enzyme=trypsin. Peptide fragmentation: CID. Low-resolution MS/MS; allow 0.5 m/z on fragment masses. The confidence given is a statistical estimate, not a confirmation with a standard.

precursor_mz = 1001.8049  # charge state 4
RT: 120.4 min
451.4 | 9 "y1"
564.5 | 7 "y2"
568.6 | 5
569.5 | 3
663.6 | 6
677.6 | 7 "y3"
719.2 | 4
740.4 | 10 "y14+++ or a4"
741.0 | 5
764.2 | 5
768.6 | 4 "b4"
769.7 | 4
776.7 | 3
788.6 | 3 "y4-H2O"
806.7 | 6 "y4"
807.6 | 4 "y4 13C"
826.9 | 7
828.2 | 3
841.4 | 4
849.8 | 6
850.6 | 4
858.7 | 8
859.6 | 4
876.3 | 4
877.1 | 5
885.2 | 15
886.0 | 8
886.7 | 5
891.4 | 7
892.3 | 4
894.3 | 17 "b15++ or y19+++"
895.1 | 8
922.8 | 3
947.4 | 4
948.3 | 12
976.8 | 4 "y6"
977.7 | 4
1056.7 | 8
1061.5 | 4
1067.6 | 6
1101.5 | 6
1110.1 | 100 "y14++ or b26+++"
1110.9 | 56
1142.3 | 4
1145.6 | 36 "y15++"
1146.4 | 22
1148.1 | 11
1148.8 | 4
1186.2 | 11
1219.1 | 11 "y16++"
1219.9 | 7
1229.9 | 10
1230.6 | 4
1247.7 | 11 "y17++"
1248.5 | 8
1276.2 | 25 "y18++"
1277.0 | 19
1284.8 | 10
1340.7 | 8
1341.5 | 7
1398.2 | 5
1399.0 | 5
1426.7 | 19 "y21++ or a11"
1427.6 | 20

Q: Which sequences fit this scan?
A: YGK(tmtpro)DATNVGDEGGFAPNILENK(tmtpro)EGLELLK(tmtpro)
Conf.: almost certain, 99%
Other candidates: none found

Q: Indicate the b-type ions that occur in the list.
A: b4.

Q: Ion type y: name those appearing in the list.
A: y1, y2, y3, y4, y6, y15, y16, y17 and y18.

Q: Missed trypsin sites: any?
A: 2 skipped, after K3 and K22.